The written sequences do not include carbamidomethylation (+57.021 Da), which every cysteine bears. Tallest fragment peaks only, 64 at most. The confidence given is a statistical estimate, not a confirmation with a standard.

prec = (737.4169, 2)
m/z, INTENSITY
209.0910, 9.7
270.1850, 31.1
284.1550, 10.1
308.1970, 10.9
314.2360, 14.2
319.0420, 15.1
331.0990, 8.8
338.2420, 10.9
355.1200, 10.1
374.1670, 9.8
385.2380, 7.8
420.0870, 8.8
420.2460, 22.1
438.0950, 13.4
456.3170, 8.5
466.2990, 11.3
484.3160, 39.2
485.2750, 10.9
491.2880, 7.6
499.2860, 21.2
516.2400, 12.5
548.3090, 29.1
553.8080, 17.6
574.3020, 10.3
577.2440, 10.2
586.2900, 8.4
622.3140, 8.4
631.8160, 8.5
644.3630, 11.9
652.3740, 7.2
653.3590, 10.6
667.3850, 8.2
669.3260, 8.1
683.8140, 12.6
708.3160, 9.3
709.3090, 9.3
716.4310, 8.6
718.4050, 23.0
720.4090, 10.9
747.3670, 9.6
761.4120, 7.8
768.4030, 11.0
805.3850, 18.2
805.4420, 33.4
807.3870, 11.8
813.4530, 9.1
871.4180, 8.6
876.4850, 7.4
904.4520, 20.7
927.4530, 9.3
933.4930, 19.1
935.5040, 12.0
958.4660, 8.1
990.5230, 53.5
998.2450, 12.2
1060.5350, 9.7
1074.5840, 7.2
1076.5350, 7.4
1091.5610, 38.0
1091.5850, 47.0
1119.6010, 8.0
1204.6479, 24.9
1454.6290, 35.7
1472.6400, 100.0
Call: VAVITGGASGIGATTAK - 0.99
PTMs: none
Calculated monoisotopic mass: 1472.8199 Da
Precursor mass error: -0.4 ppm
Intensity explained: 36%
Cleavages seen: 12 of 16
Precursor neutral mass: 1472.819 Da
Order not fixed by the main ion series: V1-A2, T14-K17
Explained peaks: 270.1850 is b3, 420.2460 is y4, 456.3170 is a5, 466.2990 is b5-H2O, 484.3160 is b5, 491.2880 is y5, 548.3090 is y6, 644.3630 is y7-NH3, 652.3740 is y15²⁺, 718.4050 is y8, 805.4420 is y9, 813.4530 is b10, 876.4850 is y10, 933.4930 is y11, 990.5230 is y12, 1091.5610 is y13, 1204.6479 is y14

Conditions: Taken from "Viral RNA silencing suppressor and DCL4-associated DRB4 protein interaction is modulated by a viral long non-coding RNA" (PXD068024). Species: Nicotiana benthamiana. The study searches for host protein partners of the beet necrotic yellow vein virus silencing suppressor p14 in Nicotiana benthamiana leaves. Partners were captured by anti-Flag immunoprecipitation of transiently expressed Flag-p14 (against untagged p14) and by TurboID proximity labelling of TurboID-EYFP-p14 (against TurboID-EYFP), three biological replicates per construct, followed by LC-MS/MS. Agroinfiltrated leaves; biotin 200 µM for 6 h; RIPA lysis, desalting, streptavidin bead enrichment, on-bead trypsin digestion; nanoElute 2 with timsTOF Pro 2, DDA. Anti-Flag immunoprecipitation runs on Q Exactive Plus. The peptides result from digestion with trypsin.